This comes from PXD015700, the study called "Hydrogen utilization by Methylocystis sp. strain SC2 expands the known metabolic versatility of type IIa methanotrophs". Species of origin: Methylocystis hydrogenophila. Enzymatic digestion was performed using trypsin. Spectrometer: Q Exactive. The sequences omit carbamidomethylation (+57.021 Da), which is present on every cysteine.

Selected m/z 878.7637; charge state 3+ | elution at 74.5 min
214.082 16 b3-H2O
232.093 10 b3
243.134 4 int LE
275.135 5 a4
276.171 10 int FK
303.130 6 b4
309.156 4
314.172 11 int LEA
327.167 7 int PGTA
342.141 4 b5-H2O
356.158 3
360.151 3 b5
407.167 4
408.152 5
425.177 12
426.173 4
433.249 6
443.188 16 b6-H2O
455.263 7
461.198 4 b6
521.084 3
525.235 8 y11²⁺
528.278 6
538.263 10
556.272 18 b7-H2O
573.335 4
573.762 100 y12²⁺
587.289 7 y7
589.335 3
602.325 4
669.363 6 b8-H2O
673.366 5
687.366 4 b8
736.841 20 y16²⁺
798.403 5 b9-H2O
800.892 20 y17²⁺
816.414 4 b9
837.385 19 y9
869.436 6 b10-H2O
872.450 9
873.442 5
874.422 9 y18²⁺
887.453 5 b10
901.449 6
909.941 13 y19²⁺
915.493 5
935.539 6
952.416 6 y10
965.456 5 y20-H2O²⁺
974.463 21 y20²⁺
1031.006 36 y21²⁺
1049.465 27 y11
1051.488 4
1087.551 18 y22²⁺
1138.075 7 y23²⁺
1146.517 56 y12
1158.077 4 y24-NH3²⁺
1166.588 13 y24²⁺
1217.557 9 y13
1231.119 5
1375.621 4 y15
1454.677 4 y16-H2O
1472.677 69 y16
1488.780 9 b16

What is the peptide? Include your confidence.
#1 SSGAGTILEAFKPGTAPPDSYSGGGGPR (99%)